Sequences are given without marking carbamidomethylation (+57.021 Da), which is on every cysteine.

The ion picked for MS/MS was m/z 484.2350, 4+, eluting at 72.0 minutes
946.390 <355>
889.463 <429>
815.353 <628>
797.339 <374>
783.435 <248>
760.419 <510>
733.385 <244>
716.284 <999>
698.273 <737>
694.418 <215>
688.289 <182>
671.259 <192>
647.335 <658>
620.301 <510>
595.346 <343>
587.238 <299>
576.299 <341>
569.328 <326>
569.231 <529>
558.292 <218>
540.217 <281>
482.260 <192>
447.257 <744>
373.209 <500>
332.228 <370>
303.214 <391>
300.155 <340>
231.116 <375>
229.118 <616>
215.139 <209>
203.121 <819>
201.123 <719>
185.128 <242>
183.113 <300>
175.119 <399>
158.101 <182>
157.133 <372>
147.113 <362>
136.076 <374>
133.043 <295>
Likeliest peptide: EERGDEVMVELAEN(deam)GKK
Confidence in the match: 99%
Competing matches: none
Monoisotopic mass: 1932.9099 Da | Share of listed intensity explained: 66% | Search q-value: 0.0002 | Organism: Mus musculus | Stretches of unproven order: E1-D5, G15-K16
Fragment matches: 147.113 is y1, 332.228 is y3, 447.257 is y4, 576.299 is y5, 647.335 is y6, 760.419 is y7, 889.463 is y8, 587.238 is b5, 716.284 is b6, 815.353 is b7, 946.390 is b8, 558.292 is y5-H2O, 569.231 is b5-H2O, 698.273 is b6-H2O, 797.339 is b7-H2O, 688.289 is a6, 157.133 is LA-CO internal, 185.128 is LA internal, 201.123 is EV-CO internal, 203.121 is VM-CO internal, 229.118 is EV internal, 231.116 is VM internal

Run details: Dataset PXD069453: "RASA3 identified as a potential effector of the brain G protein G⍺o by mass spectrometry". Sample organism: Mus musculus. Experimental condition: material: whole brain lysate immunoprecipitate; treatment: control IgG IP; extract: gel plug in-gel tryptic digest. Proteins were subjected to digestion with trypsin. Data acquired on Q Exactive Plus.